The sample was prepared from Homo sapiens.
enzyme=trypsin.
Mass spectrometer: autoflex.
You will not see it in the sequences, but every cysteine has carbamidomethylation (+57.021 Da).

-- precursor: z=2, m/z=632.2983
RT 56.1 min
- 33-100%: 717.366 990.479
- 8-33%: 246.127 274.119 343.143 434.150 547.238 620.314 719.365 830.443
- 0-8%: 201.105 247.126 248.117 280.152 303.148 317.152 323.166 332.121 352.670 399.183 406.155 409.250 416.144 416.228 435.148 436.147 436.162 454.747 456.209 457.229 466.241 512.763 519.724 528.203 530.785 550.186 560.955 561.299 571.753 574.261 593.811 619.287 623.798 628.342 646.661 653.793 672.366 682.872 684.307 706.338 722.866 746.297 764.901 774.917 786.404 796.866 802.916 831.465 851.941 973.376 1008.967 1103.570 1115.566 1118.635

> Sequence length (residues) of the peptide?
The peptide is 11 residues long.

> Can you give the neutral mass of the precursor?
Taking the proton mass 1.00728 off the m/z and then multiplying by 2 gives 1262.582 Da.

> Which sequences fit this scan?
1) CLCLPGFSGPR (prob. 99%)

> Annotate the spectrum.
{"y7": 717.37, "y9": 990.48, "b3": 434.15, "a2": 246.13, "b2": 274.12, "y6": 620.31, "y8": 830.44, "b4": 547.24, "y10": 1103.57, "y4": 416.23, "b3-H2O": 416.14, "a3": 406.16, "precursor-NH3++": 623.80}

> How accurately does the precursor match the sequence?
The calculated m/z comes out at 632.3023, for an error of -6.3 ppm.

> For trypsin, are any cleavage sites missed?
None were missed.